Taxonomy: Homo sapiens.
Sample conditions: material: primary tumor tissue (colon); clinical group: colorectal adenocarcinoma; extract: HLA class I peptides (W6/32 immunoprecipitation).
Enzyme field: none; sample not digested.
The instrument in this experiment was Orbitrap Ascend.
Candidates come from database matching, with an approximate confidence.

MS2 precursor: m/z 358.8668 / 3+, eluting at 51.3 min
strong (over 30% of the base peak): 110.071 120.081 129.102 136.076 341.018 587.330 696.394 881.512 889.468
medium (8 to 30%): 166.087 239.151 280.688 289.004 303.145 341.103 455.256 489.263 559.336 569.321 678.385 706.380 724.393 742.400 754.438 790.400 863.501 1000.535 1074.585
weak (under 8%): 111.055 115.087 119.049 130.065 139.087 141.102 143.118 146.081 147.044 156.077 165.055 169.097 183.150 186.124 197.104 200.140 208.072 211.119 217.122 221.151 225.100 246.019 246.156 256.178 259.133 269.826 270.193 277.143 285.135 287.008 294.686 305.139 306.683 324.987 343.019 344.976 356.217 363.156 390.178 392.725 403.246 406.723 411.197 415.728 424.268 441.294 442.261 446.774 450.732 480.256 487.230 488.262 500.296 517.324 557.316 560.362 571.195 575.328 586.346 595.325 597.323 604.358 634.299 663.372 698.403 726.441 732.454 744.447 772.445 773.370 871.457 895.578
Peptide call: GKVRFPSHF
How sure: 99%
Competing matches: none found
Precursor mass error: +1.4 ppm
Measured neutral mass: 1073.579 Da
Residues whose order the peaks leave open: G1-K2
Peak labels: 110.071 [imm(H)], 120.081 [imm(F)], 166.087 [y1], 169.097 [b2-NH3], 186.124 [b2], 221.151 [b4++], 285.135 [y2-H2O], 294.686 [b5++], 303.145 [y2], 390.178 [y3], 403.246 [internal-VRF], 424.268 [b4-NH3], 441.294 [b4], 455.256 [b8++], 487.230 [y4], 488.262 [internal-RFPS], 500.296 [internal-VRFP], 634.299 [y5], 744.447 [a7], 754.438 [b7-H2O], 772.445 [b7], 773.370 [y6-NH3], 790.400 [y6], 871.457 [y7-H2O], 889.468 [y7], 1000.535 [y8-NH3], 1074.585 [parent]